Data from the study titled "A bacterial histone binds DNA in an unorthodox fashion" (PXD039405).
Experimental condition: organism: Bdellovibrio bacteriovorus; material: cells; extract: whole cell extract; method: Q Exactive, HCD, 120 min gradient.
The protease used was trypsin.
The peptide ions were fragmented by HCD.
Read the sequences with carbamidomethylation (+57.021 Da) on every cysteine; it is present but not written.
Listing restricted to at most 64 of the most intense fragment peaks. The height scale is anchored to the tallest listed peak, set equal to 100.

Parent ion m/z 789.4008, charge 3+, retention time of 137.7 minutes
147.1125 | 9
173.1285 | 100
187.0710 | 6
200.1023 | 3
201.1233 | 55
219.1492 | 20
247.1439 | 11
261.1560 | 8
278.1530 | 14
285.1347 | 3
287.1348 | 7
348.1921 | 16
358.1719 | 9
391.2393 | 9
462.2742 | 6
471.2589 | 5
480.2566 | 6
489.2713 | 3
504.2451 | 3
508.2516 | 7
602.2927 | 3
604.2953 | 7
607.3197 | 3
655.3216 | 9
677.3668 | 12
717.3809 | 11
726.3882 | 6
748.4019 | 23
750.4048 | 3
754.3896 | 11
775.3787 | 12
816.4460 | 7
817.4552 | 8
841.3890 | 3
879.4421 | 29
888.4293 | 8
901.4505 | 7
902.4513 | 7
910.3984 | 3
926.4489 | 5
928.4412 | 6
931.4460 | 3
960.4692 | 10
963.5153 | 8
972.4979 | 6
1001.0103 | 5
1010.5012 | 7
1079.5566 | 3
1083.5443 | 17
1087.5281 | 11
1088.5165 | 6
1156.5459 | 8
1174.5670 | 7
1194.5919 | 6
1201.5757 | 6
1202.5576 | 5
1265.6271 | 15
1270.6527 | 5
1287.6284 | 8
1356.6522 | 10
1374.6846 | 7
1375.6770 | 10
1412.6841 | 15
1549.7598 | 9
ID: TVFVADALHFADSIMASQAIMK
ID confidence: firm
Modifications: none
Elemental formula: C106H168N26O31S2
Error: -0.2 ppm
Share of listed intensity explained: 70%
Backbone bonds with an ion: 16 of 21
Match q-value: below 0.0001
Organism: Bdellovibrio bacteriovorus
Residues the ladder does not order: T1-V2, A5-L8, S17-Q18
Peak annotations: {"y1": 147.1125, "a2": 173.1285, "int AD": 187.0710, "int QA": 200.1023, "b2": 201.1233, "int VF-CO": 219.1492, "int VF": 247.1439, "y2": 278.1530, "int HF": 285.1347, "int ASQ": 287.1348, "b3": 348.1921, "int ASQA": 358.1719, "y3": 391.2393, "y4": 462.2742, "y6": 677.3668, "y7": 748.4019, "y14++": 775.3787, "b8": 817.4552, "y8": 879.4421, "y18++": 960.4692, "y19-H2O++": 1001.0103, "y10": 1079.5566, "y20++": 1083.5443, "y11": 1194.5919, "y12": 1265.6271, "b12": 1287.6284, "b13-H2O": 1356.6522, "b13": 1374.6846, "b13 isotope": 1375.6770, "y13": 1412.6841, "y14": 1549.7598}
Probably co-isolated: LPLWADM(ox)TAADAQFVLDEVNK (3+, m/z 788.39): y2 261.1560, y5 604.2953, y6 717.3809, y7 816.4460, y8 963.5153